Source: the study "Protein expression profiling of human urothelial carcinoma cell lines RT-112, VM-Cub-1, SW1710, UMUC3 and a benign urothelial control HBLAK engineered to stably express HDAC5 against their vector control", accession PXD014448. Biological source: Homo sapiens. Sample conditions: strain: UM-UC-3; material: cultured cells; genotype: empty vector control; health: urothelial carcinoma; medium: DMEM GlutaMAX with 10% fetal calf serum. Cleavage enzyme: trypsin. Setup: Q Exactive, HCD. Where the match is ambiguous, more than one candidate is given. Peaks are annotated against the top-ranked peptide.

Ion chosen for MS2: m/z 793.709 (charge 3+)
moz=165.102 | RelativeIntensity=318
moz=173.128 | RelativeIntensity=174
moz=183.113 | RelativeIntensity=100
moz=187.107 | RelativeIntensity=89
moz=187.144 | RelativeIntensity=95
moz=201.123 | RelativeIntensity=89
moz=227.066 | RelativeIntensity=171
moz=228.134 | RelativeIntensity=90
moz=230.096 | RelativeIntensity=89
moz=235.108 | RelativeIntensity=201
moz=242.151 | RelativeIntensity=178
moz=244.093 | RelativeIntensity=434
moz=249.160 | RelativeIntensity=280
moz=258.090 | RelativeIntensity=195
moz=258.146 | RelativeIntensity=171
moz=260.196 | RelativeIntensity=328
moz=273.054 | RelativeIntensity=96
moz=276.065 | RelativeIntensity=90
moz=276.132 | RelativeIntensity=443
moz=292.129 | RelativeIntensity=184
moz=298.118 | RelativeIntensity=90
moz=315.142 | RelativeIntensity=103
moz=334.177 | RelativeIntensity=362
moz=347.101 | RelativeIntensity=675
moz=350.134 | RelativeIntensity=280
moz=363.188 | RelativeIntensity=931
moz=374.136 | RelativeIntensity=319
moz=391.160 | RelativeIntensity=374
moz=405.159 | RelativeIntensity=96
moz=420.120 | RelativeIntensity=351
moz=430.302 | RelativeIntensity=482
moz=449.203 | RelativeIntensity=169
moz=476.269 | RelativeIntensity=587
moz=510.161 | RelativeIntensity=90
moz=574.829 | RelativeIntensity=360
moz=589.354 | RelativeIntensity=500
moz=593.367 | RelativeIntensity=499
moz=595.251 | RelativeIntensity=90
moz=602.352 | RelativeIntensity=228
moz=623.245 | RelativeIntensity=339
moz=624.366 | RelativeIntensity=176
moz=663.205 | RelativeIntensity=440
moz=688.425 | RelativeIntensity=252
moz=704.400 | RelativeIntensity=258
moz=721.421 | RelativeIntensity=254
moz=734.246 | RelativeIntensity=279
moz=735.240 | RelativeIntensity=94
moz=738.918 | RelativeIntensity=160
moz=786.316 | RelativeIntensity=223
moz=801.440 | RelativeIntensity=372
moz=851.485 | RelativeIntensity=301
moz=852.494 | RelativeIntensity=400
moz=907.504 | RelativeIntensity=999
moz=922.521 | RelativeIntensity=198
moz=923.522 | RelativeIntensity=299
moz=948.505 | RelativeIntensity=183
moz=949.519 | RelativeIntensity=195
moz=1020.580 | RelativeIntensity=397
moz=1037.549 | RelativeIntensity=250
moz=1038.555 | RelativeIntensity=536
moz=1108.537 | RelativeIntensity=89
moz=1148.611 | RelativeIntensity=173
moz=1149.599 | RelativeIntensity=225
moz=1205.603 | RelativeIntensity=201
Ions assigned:
260.196	y2 +LK
187.144	y3++ +L
430.302	y4 +G
593.367	y5 +Y
721.421	y6 +Q
907.504	y7 +W
1020.580	y8 +I
1108.537	y18++
623.245	b5
786.316	b6 +Y
704.400	y6-NH3
249.160	a2
595.251	a5
334.177	internal YGL
347.101	internal C(+57.02)DA
350.134	internal DAY
510.161	internal C(+57.02)DAY
Top candidate: YLC(+57.02)DAYQC(+57.02)ADVIWQYGLLK (confidence 99%)
Modified residues: carbamidomethylation on C3 and carbamidomethylation on C8 | Calculated mass: 2378.1075 Da | Share of listed intensity explained: 32% | Bond coverage: 10 of 18 | Source protein: Glutathione S-transferase LANCL1 (LANCL1, O43813) | Protein's organism: Homo sapiens | Order not fixed by the main ion series: L2-A5, Q7-V11, L18-K19